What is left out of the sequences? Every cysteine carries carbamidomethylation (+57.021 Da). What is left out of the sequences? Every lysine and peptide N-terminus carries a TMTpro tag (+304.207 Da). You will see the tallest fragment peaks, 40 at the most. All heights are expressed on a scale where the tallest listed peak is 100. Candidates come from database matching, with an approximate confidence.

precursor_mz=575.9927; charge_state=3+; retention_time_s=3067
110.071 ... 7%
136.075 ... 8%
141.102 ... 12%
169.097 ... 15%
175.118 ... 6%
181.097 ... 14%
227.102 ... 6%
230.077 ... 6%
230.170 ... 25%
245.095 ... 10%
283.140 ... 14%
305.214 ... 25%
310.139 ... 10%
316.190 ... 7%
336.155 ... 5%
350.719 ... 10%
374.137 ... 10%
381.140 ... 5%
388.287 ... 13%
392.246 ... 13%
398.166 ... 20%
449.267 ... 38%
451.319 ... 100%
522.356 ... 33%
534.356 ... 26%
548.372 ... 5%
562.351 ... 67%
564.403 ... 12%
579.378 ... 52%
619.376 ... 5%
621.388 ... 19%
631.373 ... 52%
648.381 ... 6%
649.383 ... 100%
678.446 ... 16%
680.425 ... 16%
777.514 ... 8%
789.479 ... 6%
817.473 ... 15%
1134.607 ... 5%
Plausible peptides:
1. SGLSPANDTGAK (0.99)
PTMs: only the fixed ones; Elemental formula: C61[13C]14H126N16[15N]4O25; Calculated monoisotopic mass: 1724.9554 Da; Cleavages seen: 9 of 11; Species: Mus musculus; Measured neutral mass: 1724.956 Da; Residues whose order the peaks leave open: P5-A6, N7-D8
Identified fragments: [(141.102, "PA-CO internal"), (169.097, "PA internal"), (230.077, "ND internal"), (283.140, "PAN internal"), (305.214, "whole tag"), (392.246, "b1"), (398.166, "PAND internal"), (449.267, "b2"), (451.319, "y1"), (522.356, "y2"), (534.356, "a3"), (562.351, "b3"), (579.378, "y3"), (621.388, "a4"), (631.373, "b4-H2O"), (649.383, "b4"), (680.425, "y4"), (789.479, "a6"), (817.473, "b6")]

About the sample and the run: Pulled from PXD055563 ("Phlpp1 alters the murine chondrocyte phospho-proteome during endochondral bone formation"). The sample comes from Mus musculus. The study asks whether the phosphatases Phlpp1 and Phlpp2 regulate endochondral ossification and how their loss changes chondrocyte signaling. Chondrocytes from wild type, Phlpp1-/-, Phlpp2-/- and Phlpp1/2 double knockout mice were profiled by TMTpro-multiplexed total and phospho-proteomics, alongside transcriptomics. Proteins were proteolysed with trypsin. MS instrument: Orbitrap Fusion Lumos.